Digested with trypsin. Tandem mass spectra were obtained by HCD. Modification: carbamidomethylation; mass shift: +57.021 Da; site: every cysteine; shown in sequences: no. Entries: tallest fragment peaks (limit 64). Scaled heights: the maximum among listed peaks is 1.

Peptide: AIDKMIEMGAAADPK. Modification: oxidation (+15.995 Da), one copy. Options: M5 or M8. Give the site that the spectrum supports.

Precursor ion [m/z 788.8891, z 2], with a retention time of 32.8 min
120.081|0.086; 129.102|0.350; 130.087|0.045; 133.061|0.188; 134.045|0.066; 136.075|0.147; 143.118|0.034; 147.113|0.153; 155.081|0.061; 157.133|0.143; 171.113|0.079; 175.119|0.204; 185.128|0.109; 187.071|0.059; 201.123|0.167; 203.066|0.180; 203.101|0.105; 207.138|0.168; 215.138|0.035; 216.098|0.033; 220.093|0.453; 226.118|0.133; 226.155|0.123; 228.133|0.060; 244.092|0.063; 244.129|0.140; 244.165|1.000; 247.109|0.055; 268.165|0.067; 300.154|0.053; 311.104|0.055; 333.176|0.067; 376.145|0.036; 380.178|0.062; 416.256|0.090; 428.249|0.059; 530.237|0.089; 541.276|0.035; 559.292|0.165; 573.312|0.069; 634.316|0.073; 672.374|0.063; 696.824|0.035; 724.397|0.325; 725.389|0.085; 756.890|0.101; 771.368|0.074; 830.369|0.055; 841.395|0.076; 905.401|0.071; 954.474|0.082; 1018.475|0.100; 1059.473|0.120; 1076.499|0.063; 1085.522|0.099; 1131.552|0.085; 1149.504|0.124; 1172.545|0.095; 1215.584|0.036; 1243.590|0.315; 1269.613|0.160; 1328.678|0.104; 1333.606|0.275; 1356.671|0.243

AIDKMIEM[+15.9949]GAAADPK, modified at M8. The observation of b(5)+ at 559.292, y(9)+ at 905.401 and y(10)+ at 1018.475 is consistent with M8 and inconsistent with M5.

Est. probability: 99%
Fragment matches: y(2)+ (244.165) | y(1)-H2O+ (129.102) | b(13)+ (1333.606) | b(5)+ (559.292) | b(13)-CH4SO+ (1269.613) | y(1)+ (147.113) | a(2)+ (157.133) | y(2)-H2O+ (226.155) | b(10)-NH3+ (1059.473) | b(2)+ (185.128) | p-CH4SO++ (756.890) | y(10)+ (1018.475) | y(11)-CH4SO+ (1085.522) | b(10)-NH3++ (530.237) | y(9)+ (905.401) | b(6)+ (672.374) | b(10)+ (1076.499) | b(4)+ (428.249) | b(3)+ (300.154) | y(1)-NH3+ (130.087) | y(13)++ (696.824) | b(5)-H2O+ (541.276)